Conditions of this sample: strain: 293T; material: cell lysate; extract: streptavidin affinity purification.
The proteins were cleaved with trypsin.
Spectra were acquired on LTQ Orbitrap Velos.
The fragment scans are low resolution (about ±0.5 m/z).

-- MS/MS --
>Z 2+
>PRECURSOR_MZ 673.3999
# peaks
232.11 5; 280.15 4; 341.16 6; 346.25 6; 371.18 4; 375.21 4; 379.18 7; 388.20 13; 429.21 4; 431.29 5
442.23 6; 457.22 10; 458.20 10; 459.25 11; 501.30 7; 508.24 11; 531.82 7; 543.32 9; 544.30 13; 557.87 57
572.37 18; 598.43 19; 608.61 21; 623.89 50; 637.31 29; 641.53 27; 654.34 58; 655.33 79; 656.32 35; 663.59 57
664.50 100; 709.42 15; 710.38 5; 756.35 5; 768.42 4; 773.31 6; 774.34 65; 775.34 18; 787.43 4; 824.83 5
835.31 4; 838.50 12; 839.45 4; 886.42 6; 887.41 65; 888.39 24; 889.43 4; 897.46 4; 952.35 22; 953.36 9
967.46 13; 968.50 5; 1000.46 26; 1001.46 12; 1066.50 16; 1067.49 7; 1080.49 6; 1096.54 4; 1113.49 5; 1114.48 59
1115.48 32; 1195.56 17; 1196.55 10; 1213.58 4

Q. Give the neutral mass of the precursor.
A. With 1.00728 as the proton mass, (m/z − 1.00728) × 2 = 1344.785 Da.

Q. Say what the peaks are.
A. 280.15: y(2) +EK(+4) | 379.18: y(3) +V | 508.24: y(4) +E | 637.31: y(5) +E | 774.34: y(6) +H | 887.41: y(7) +I | 1000.46: y(8) +I | 1114.48: y(9) +N | 557.87: y(9)^2 | 623.89: y(10)^2 +K(+4) | 232.11: b(2) +VK(+4) | 346.25: b(3) +N | 459.25: b(4) +I | 572.37: b(5) +I | 709.42: b(6) +H | 838.50: b(7) +E | 967.46: b(8) +E | 1066.50: b(9) +V | 1195.56: b(10) +E | 598.43: b(10)^2 | 756.35: y(6)-H2O | 1096.54: y(9)-H2O | 442.23: b(4)-NH3 | 431.29: a(4) | 544.30: a(5) | 664.50: precursor-H2O^2 | 710.38: b(6) 13C | 775.34: y(6) 13C | 839.45: b(7) 13C | 888.39: y(7) 13C | 968.50: b(8) 13C | 1001.46: y(8) 13C | 1067.49: b(9) 13C | 1115.48: y(9) 13C | 1196.55: b(10) 13C

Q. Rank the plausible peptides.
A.
1) VK(+4)NIIHEEVEK(+4), 99%

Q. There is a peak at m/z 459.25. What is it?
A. m/z 459.25 is labelled b(4), which refers to the first 4 residues (VKNI), charge 1+.